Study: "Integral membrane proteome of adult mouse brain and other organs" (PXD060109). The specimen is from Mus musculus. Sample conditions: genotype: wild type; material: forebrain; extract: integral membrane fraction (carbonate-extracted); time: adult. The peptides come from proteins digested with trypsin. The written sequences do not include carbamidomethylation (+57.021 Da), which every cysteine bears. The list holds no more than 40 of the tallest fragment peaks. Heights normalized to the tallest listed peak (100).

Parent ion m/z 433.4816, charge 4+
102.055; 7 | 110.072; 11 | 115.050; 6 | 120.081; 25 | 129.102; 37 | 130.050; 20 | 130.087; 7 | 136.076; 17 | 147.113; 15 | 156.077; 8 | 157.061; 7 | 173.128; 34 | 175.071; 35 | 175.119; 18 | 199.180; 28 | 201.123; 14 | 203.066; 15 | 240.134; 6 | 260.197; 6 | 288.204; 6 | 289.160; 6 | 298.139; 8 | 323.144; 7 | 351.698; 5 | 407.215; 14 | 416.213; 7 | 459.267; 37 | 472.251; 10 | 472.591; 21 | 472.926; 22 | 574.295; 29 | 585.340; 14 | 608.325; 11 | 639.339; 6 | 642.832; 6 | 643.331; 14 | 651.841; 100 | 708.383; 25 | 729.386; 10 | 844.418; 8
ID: DSLISIRDEKDGLNR
P(correct): 0.99
Competing matches: none found
PTMs: none
Calculated monoisotopic mass: 1729.8959 Da
Share of listed intensity explained: 63%
Bond coverage: 9 of 14
Source protein: Metabotropic glutamate receptor 1 (Grm1, P97772)
Residues: 125-139
Peak labels:
102.055; 7 immonium E | 110.072; 11 ? | 115.050; 6 ? | 120.081; 25 ? | 129.102; 37 ? | 130.050; 20 ? | 130.087; 7 ? | 136.076; 17 ? | 147.113; 15 ? | 156.077; 8 ? | 157.061; 7 ? | 173.128; 34 SL-CO internal | 175.071; 35 a2 | 175.119; 18 y1 | 199.180; 28 ? | 201.123; 14 SL internal | 203.066; 15 b2 | 240.134; 6 ? | 260.197; 6 ? | 288.204; 6 ? | 289.160; 6 y2 | 298.139; 8 b3-H2O | 323.144; 7 ? | 351.698; 5 y6(2+) | 407.215; 14 y7-H2O(2+) | 416.213; 7 ? | 459.267; 37 y4 | 472.251; 10 SIRD internal | 472.591; 21 y12(3+) | 472.926; 22 y12(3+) isotope | 574.295; 29 y5 | 585.340; 14 ? | 608.325; 11 y10(2+) | 639.339; 6 ? | 642.832; 6 y11-H2O(2+) | 643.331; 14 y11-NH3(2+) | 651.841; 100 y11(2+) | 708.383; 25 y12(2+) | 729.386; 10 ? | 844.418; 8 ?